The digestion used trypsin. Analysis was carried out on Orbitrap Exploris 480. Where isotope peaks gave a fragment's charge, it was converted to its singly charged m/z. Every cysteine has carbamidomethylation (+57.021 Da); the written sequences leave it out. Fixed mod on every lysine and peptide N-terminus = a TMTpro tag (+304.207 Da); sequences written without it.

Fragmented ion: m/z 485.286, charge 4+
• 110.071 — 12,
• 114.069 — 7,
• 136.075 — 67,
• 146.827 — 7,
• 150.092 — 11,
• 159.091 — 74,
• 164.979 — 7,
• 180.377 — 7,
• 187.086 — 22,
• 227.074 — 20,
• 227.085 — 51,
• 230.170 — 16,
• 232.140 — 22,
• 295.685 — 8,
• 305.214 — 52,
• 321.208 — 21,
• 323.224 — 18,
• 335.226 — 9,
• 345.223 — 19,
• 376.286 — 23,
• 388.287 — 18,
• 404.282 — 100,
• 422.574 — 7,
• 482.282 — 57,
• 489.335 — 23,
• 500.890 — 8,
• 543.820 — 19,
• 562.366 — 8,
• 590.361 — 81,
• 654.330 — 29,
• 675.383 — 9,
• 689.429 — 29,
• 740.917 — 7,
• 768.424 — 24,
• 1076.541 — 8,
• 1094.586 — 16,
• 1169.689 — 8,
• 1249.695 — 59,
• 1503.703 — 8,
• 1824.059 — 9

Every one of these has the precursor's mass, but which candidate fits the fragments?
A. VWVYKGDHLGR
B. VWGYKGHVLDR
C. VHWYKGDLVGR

A, i.e. VWVYKGDHLGR. Tally of matched b and y ions: 9 for A, 2 for B and 2 for C.

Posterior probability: 99%
Assigned peaks: 110.071 [Imm-H]; 136.075 [Imm-Y]; 159.091 [Imm-W]; 232.140 [y(2)]; 305.214 [tag ion]; 345.223 [y(3)]; 376.286 [a(1)]; 404.282 [b(1)]; 482.282 [y(4)]; 543.820 [y(7)^2]; 562.366 [a(2)]; 590.361 [b(2)]; 654.330 [y(6)]; 689.429 [b(3)]; 768.424 [internal-YKGD]; 1249.695 [y(8)]